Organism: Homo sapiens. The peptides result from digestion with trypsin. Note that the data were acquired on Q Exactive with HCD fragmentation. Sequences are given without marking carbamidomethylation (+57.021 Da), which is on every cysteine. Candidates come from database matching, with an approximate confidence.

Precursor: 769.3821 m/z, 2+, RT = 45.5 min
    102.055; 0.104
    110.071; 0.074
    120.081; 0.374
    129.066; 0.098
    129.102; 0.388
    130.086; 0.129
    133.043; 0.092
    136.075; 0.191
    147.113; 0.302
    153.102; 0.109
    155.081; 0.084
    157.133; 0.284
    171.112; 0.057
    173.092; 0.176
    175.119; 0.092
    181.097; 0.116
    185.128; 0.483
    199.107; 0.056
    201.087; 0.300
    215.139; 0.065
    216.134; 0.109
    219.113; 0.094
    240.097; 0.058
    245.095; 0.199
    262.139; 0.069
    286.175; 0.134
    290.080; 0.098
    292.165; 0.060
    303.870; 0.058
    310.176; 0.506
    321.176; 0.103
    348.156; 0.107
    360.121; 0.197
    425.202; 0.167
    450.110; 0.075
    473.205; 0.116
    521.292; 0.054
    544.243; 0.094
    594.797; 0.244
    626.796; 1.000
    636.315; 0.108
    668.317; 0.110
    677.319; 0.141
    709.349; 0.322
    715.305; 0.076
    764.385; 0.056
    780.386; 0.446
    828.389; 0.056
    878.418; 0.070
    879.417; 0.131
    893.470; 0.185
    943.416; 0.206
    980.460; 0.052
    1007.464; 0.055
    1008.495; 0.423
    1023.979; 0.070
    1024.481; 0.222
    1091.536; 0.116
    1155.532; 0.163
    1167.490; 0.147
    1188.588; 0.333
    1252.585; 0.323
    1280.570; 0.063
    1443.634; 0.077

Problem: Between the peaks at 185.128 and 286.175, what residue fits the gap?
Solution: Gap 101.047: threonine (T), residue mass 101.048.

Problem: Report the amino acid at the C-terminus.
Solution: It is lysine (K).

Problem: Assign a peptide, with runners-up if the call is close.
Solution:
- ALTPM(ox)DLAGNIDYK | very high, 99%

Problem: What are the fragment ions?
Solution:
ion	m/z
y11²⁺	626.80
y2	310.18
b2	185.13
y7	780.39
y9	1008.50
y1-H2O	129.10
y11-CH4SO	1188.59
y11	1252.59
y6	709.35
y1	147.11
a2	157.13
y11-CH4SO²⁺	594.80
internal PM(ox)	245.10
internal PM(ox)D	360.12
immonium Y	136.08
y8	893.47
y3	425.20
y10	1155.53
y12²⁺	677.32
b3	286.18
y1-NH3	130.09
internal TP-H2O	181.10
internal PM(ox)DL	473.21
y10-CH4SO	1091.54
y12-H2O²⁺	668.32
internal AG	129.07
internal PM(ox)DLA	544.24
internal LT	215.14
y2-H2O	292.17
internal TP-CO	171.11
internal TP	199.11